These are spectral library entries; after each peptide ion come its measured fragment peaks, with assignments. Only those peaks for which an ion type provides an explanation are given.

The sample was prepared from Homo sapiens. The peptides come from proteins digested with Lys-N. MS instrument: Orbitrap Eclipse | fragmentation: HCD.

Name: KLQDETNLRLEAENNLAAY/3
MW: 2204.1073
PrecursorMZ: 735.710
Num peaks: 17
136.08 18 Imm-Y
182.08 37 y1
253.12 19 y2
549.80 4 b9++
670.86 8 b11++
706.38 10 b12++
770.90 24 b13++
818.91 4 b14-H2O++
827.92 38 b14++
876.43 18 b15-NH3++
884.94 100 b15++
932.97 4 b16-NH3++
941.49 11 b16++
968.50 4 b17-NH3++
968.99 7 b17-NH3++ M+1
977.00 6 b17++
977.50 12 b17++ M+1
Probability: 99%

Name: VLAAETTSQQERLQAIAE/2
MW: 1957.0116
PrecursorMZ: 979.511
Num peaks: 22
185.13 30 LA internal
185.16 65 a2
201.09 24 y2-H2O
213.16 100 b2
219.10 52 y2
256.17 27 LAA internal
284.20 60 b3
313.19 37 LQA internal
355.23 23 b4
657.84 21 b12++
668.37 24 b7-H2O
714.39 19 b13++
800.46 35 y7
804.91 24 b15-H2O++
813.93 36 b15++
814.42 52 b15++ M+1
1057.56 31 y9
1185.62 40 y10
1272.64 76 y11
1373.71 54 y12
1474.74 68 y13
1603.81 35 y14
Probability: 99%

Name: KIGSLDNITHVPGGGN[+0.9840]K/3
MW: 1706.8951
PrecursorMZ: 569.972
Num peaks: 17
129.10 100 y1-H2O
147.11 13 y1
262.14 9 y2
265.63 6 y6++
384.15 23 PGGGN[+0.9840] internal
433.20 12 y5
530.26 99 y6
540.29 17 b10++
629.33 12 y7
728.39 10 b7
733.86 14 y15++
766.39 9 y8
790.40 7 y16++
867.44 11 y9
924.52 8 b9-H2O
942.52 19 b9
1178.64 6 b11
Probability: 98%